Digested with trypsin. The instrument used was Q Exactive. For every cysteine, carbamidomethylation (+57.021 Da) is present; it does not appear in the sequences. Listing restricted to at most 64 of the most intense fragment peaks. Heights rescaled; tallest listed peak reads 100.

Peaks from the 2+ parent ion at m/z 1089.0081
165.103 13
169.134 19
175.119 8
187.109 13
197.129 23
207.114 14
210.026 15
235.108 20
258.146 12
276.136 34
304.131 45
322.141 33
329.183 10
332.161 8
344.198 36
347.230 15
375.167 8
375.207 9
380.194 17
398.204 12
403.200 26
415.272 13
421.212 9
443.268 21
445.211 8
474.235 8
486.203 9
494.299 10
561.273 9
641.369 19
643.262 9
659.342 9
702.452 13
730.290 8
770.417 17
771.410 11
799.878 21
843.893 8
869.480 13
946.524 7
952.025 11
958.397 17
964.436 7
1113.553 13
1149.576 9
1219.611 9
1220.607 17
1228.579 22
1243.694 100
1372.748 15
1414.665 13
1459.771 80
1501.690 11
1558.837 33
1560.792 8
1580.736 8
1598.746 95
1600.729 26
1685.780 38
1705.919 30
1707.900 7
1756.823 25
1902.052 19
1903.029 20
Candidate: AYSVASPSWDDEVEFFSIK (confidence 0.99)
Mods: none
Formula: C101H141N21O33
Matched intensity: 41%
Cleavages seen: 14 of 18
Observed mass: 2176.002 Da
Peak assignments: 207.114 = a2, 235.108 = b2, 258.146 = internal-SVA, 304.131 = b3-18, 322.141 = b3, 347.230 = y3, 403.200 = b4-18, 421.212 = b4, 474.235 = b5-18, 486.203 = internal-PSWD, 494.299 = y4, 561.273 = b6-18, 641.369 = y5, 770.417 = y6, 799.878 = y13^2, 869.480 = y7, 1113.553 = y9, 1228.579 = y10, 1414.665 = y11, 1501.690 = y12, 1580.736 = y13-18, 1598.746 = y13, 1685.780 = y14, 1756.823 = y15
Likely co-fragmented peptide: FQPVFVSEPTVEDTISILR [z=2] - 175.119 = y1, 276.136 = b2, 702.452 = y6, 946.524 = y8, 1243.694 = y11, 1372.748 = y12, 1459.771 = y13, 1558.837 = y14, 1705.919 = y15